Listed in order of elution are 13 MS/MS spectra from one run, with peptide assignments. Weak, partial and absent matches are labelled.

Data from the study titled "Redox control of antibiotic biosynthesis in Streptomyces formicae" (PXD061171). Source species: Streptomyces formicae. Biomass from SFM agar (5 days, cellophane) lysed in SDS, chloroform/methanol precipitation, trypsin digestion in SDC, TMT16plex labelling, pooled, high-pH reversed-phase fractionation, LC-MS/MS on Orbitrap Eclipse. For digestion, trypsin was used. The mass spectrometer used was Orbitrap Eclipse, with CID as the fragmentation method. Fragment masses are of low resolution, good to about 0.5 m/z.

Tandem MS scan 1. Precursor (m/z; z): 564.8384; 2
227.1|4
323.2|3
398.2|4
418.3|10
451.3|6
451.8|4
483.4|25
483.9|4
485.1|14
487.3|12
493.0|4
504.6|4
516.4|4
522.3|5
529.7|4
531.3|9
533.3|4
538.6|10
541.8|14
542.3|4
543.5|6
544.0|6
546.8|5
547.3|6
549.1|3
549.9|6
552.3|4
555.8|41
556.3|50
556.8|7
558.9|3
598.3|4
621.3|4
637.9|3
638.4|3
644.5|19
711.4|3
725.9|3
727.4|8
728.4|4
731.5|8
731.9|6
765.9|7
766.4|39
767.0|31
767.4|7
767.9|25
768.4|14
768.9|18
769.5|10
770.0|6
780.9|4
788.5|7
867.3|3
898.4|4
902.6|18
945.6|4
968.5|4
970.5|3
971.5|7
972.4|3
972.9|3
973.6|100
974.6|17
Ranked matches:
* [+304.2071]-LLISGNAH - confident
Assigned peaks:
227.1,y2
323.2,y3-H2O
398.2,y4
418.3,b1
485.1,y5
531.3,b2
555.8,precursor-H2O 2+
598.3,y6
644.5,b3
711.4,y7
731.5,b4
788.5,b5
902.6,b6
945.6,a7
973.6,b7
974.6,b7 M+1

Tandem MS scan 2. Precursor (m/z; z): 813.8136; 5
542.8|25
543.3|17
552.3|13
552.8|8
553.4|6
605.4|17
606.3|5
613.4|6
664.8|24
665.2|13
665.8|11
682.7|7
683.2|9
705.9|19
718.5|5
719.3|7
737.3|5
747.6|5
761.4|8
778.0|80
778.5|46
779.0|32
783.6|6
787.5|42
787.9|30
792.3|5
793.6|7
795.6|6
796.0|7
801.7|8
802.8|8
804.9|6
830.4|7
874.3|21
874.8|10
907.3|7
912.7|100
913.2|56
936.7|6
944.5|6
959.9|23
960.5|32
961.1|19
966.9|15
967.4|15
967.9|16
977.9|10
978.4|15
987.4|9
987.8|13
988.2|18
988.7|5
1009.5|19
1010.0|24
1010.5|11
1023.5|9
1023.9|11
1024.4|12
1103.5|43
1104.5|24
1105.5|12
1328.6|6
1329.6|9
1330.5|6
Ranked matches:
* [+304.2071]-SMK[+304.2071]EPGTAYDDDVLGK[+304.2071]DPQPADMDHYVR via the M+2 peak - probable
Assigned peaks:
542.8,b4 2+
552.3,y9 2+
664.8,y11 2+
705.9,b8 2+
787.5,b9 2+
874.3,b16 3+
912.7,b17 3+
959.9,b12 2+
966.9,y14 2+
987.8,b19 3+ or y24-H2O 3+
1009.5,b13 2+
1023.9,y15 2+
1103.5,y9
1104.5,y9 M+1
1328.6,y11

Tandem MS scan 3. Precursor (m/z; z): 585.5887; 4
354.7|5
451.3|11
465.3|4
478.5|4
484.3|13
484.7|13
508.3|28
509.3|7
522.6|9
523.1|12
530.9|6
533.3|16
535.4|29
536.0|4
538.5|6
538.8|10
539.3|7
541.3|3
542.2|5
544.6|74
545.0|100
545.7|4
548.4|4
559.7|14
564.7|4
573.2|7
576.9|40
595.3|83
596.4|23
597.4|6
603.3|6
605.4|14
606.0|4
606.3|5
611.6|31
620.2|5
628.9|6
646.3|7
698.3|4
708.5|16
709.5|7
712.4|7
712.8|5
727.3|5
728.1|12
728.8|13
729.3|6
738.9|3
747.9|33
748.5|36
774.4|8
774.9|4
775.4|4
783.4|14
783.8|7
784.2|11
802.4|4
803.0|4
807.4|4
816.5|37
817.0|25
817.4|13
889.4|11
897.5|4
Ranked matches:
* [+304.2071]-VELQN[+0.9840]GHQVLAHISGK[+304.2071] - probable
Assigned peaks:
451.3,y1
484.3,y11 3+
508.3,y2
509.3,y2 M+1
522.6,y12 3+
533.3,b2
545.0,b12 3+
595.3,y3
596.4,y3 M+1
611.6,b14 3+
628.9,y9 2+
708.5,y4
709.5,y4 M+1
712.4,b10 2+
747.9,b11 2+
774.4,b4 or y12-H2O 2+
783.4,y12 2+
816.5,b12 2+
889.4,b5

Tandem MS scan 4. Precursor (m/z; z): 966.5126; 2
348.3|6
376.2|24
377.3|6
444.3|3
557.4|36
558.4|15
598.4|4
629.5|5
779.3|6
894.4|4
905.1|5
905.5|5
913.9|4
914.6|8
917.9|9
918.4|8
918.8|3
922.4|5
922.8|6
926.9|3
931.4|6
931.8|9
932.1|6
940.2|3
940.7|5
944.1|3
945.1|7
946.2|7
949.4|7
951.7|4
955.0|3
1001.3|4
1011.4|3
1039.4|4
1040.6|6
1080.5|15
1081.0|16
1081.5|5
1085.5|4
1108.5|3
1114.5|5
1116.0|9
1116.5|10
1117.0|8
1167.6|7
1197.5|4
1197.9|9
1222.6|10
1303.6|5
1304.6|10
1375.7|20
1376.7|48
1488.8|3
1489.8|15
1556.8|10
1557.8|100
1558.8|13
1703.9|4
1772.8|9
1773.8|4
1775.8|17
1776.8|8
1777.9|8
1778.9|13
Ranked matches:
* [+304.2071]-APGVTYGYFDIPTAR - possible
Assigned peaks:
348.3,a1
376.2,b1
377.3,b1 M+1
444.3,y4
557.4,y5
558.4,y5 M+1
629.5,b4
1039.4,y9
1085.5,a8
1303.6,y11
1375.7,b10
1488.8,b11
1556.8,y14
1557.8,a12

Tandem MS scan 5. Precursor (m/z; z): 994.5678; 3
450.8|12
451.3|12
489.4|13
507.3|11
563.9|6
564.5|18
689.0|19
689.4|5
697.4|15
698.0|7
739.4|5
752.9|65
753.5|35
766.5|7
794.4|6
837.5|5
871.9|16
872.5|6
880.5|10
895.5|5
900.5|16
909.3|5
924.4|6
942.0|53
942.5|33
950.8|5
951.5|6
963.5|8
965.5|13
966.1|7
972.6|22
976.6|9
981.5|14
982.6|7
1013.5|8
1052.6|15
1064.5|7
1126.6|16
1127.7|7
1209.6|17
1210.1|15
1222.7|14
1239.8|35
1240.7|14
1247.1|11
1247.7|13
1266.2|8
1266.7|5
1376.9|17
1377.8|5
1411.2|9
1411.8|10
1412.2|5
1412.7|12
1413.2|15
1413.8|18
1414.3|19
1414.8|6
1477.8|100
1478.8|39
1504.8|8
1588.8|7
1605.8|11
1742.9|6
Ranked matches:
* [+304.2071]-ALPNAEILIHQPSAGLAGSASDIK[+304.2071] - confident
Assigned peaks:
450.8,b6 2+
451.3,y1
489.4,b2
507.3,b7 2+
563.9,b8 2+
564.5,y2
689.0,b10 2+
739.4,y13 2+
752.9,b11 2+
766.5,y4
794.4,y14-H2O 2+
837.5,y5
871.9,y15 2+
880.5,b14 2+
900.5,b6
909.3,b15 2+
924.4,y6
963.5,y7-H2O
965.5,b16 2+
981.5,y7
982.6,y7 M+1
1013.5,b7
1052.6,y8
1126.6,b8
1127.7,b8 M+1
1209.6,b22 2+
1222.7,y10
1239.8,b9
1240.7,b9 M+1
1247.1,y22 2+
1266.2,b23 2+
1376.9,b10
1377.8,b10 M+1
1477.8,y13
1478.8,y13 M+1
1504.8,b11
1588.8,y14-NH3
1605.8,y14
1742.9,y15

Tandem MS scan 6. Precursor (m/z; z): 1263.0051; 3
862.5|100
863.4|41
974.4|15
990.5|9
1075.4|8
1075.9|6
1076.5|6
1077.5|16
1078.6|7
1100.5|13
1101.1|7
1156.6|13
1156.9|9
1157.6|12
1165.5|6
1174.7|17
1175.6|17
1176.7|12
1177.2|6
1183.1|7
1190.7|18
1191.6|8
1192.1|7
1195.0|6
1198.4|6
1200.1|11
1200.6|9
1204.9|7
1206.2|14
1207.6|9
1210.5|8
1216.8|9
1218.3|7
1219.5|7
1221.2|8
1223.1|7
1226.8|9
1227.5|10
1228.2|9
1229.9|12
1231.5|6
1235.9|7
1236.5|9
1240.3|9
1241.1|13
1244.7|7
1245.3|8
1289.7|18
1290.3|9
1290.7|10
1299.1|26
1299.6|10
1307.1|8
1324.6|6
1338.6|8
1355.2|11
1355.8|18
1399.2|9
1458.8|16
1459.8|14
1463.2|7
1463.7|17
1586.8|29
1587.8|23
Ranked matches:
* [+304.2071]-AIEDAGLTVGN[+0.9840]IQGPQDDDALVVLSQPGAGEK[+304.2071] - possible
* [+304.2071]-AIEDAGLTVGNIQ[+0.9840]GPQDDDALVVLSQPGAGEK[+304.2071] - unlikely
* [+304.2071]-AIEDAGLTVGNIQGPQDDDALVVLSQPGAGEK[+304.2071] via the M+1 peak - unlikely
* [+304.2071]-AIEDAGLTVGNIQGPQ[+0.9840]DDDALVVLSQPGAGEK[+304.2071] - unlikely
Either deamidation, or the instrument picked a heavier isotope.
Assigned peaks for the first candidate:
862.5,y6
863.4,y6 M+1
990.5,y7
1077.5,y8
1078.6,y8 M+1
1100.5,y19 2+
1174.7,b9
1190.7,y9
1191.6,y9 M+1
1200.1,b21 2+
1221.2,y21 2+
1289.7,y10
1290.3,b23-H2O 2+
1307.1,y23 2+
1355.8,b24 2+
1463.7,y26 2+ or b26 2+

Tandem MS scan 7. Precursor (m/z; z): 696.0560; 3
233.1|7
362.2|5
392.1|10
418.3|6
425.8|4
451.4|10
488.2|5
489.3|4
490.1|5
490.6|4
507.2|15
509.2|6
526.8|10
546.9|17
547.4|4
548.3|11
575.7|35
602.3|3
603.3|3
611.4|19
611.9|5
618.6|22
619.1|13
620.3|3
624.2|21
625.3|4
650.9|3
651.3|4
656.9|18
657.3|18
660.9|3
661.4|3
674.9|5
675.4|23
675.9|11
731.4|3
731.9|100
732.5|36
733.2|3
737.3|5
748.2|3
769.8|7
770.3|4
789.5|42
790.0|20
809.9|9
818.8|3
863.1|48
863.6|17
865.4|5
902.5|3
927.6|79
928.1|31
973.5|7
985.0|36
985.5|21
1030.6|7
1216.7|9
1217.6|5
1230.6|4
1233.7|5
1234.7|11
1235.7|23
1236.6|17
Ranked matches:
* [+304.2071]-LK[+304.2071]ELEQIDFEDV - confident
Assigned peaks:
233.1,y2
362.2,y3
418.3,b1
425.8,b2 2+
509.2,y4
546.9,b4 2+
611.4,b5 2+
624.2,y5
625.3,y5 M+1
675.4,b6 2+
731.9,b7 2+
737.3,y6
789.5,b8 2+
863.1,b9 2+
865.4,y7
927.6,b10 2+
985.0,b11 2+

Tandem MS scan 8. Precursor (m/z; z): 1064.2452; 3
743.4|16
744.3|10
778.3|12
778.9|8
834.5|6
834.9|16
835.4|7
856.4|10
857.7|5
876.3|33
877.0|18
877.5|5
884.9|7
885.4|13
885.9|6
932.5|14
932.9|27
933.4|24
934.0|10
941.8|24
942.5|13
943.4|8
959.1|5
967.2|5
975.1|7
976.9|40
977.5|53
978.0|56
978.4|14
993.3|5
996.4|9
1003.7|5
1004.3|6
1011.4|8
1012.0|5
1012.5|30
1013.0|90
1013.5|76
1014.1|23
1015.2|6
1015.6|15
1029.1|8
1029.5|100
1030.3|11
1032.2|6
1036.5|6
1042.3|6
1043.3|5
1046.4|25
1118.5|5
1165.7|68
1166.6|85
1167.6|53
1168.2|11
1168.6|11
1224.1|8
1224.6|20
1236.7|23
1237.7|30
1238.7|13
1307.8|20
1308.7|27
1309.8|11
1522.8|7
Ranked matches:
* [+304.2071]-AGDQVGLDHVEELTLAAPLVLPEDGAVR via the M+2 peak - likely
* [+304.2071]-AGDQ[+0.9840]VGLDHVEELTLAAPLVLPEDGAVR via the M+1 peak - unlikely
Either deamidation, or the instrument picked a heavier isotope.
Assigned peaks for the first candidate:
743.4,y7
834.5,b13 2+
856.4,y8
885.4,b14 2+
941.8,b15 2+
977.5,b16 2+
996.4,y19 2+
1003.7,b17-H2O 2+
1013.0,b17 2+
1165.7,y11
1224.1,b21 2+
1236.7,y12
1307.8,y13

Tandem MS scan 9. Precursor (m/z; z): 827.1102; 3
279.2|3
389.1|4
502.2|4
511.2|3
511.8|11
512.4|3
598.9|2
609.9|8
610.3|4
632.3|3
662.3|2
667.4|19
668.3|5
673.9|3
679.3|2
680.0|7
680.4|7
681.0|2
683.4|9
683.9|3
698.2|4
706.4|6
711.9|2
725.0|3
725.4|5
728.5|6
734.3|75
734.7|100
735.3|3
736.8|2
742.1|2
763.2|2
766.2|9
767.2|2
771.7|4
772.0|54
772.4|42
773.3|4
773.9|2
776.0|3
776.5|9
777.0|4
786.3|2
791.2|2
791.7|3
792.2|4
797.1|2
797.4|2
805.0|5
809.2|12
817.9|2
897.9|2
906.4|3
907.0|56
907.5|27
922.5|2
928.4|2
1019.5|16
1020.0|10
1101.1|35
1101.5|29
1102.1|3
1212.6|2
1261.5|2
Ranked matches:
* [+304.2071]-DK[+304.2071]GLPVFGETC[+57.0215]PQYLF - confident
Assigned peaks:
279.2,y2
511.8,b4 2+
609.9,b6 2+
667.4,y5
668.3,y5 M+1
683.4,b7 2+
711.9,b8 2+
776.5,b9 2+
809.2,y6-H2O
907.0,b11 2+
928.4,y7
1019.5,b13 2+
1101.1,b14 2+
1261.5,y10

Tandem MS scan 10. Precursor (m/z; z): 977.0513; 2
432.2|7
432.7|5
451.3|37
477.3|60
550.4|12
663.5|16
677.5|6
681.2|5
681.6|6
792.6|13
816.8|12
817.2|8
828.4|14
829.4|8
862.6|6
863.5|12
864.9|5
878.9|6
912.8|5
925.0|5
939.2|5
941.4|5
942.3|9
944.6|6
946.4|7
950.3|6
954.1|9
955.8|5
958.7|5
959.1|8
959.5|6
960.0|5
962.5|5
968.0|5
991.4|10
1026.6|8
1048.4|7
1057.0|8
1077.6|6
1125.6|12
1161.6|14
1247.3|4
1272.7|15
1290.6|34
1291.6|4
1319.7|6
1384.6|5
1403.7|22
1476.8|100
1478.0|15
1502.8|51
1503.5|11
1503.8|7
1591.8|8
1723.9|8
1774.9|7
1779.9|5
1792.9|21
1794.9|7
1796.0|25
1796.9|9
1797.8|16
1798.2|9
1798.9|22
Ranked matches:
* [+304.2071]-GN[+0.9840]GFFYGIELVK[+304.2071] - confident
Assigned peaks:
451.3,y1
477.3,b2
550.4,y2
663.5,y3
681.2,b4
792.6,y4
828.4,b5
829.4,b5 M+1
944.6,y6-H2O
962.5,y6
968.0,precursor-H2O 2+
991.4,b6
1048.4,b7
1125.6,y7
1161.6,b8
1272.7,y8
1290.6,b9
1291.6,b9 M+1
1403.7,b10
1476.8,y10
1478.0,y10 M+1
1502.8,b11
1591.8,y11

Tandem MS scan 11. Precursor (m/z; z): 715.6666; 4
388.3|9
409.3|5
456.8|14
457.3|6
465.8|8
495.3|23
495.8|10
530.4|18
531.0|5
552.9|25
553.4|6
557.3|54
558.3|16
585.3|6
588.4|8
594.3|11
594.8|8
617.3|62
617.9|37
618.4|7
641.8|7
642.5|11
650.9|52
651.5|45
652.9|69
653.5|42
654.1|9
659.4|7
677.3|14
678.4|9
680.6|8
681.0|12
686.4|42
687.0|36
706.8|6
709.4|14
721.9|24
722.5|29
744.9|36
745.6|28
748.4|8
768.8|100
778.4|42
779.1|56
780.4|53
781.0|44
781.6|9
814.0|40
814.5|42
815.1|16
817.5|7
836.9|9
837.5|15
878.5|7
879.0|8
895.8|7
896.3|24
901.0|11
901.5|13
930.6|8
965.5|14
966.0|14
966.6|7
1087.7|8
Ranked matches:
* [+304.2071]-IVAAGTLEQLAALAEDK[+304.2071]PEGVR - confident
Assigned peaks:
495.3,y6 2+
557.3,y5
558.3,y5 M+1
588.4,b3
617.3,y8 2+
652.9,y9 2+
659.4,b4
686.4,b11 2+
709.4,y10 2+ or y17-H2O 3+
721.9,b12 2+
744.9,y11 2+
778.4,b13 2+
780.4,y12 2+
814.5,b14 2+
817.5,b6
837.5,y13 2+
878.5,b15 2+
901.5,y14 2+
930.6,b7
966.0,y15 2+
1087.7,y7-NH3

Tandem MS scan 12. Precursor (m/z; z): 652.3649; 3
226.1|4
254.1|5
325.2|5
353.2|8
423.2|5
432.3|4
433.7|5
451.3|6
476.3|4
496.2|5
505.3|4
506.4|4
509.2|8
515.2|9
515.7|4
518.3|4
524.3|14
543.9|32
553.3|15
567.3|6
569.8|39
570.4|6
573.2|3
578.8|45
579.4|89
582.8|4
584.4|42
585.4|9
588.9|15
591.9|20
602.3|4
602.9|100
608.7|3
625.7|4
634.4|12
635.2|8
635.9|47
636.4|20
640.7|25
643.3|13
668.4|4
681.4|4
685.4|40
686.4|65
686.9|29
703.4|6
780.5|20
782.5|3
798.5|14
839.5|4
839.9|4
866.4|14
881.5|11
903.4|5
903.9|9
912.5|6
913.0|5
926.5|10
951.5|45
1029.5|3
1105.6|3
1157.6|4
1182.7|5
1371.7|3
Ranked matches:
* [+304.2071]-IVADYYGALTPINQL - probable
Assigned peaks:
543.9,b7 2+
567.3,y5-NH3
579.4,b8 2+
584.4,y5
585.4,y5 M+1
635.9,b9 2+
668.4,y6-NH3
685.4,y6
686.4,b10 2+
703.4,b4
780.5,y7-H2O
782.5,b12-H2O 2+
798.5,y7
839.5,b13-H2O 2+
866.4,b5
912.5,b14 2+
926.5,y9
1029.5,b6
1157.6,b8
1371.7,b10

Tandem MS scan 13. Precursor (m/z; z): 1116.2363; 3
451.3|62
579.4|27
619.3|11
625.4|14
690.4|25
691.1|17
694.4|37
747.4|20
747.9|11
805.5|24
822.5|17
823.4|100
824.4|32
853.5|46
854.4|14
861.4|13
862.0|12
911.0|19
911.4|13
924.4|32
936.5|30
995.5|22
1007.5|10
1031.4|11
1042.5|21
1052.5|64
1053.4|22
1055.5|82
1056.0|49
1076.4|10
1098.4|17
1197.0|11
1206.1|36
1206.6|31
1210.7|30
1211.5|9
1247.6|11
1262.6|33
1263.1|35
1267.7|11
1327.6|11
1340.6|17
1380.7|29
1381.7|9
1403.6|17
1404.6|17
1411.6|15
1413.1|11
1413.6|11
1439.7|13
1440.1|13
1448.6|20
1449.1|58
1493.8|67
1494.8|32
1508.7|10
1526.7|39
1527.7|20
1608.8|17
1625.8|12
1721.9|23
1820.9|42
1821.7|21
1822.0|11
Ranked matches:
* [+304.2071]-GEQAYAQGTGLIDIVDAW[+31.9898]DAIEDGAK[+304.2071] - probable
Assigned peaks:
451.3,y1
579.4,y3
619.3,b3
690.4,b4
691.1,b11 2+
694.4,y4
747.4,b12 2+
823.4,y5
824.4,y5 M+1
853.5,b5
854.4,b5 M+1
911.0,b15 2+
924.4,b6
936.5,y6
1007.5,y7
1052.5,b7
1053.4,b7 M+1
1206.1,b20 2+
1210.7,b9
1211.5,b9 M+1
1247.6,y21 2+
1263.1,b21 2+
1267.7,b10
1327.6,b22 2+
1340.6,y9
1380.7,b11
1381.7,b11 M+1
1411.6,y10
1413.1,b24 2+
1439.7,b25-H2O 2+
1449.1,b25 2+
1493.8,b12
1494.8,b12 M+1
1508.7,y11-H2O
1526.7,y11
1527.7,y11 M+1
1608.8,b13
1625.8,y12
1721.9,b14
1820.9,b15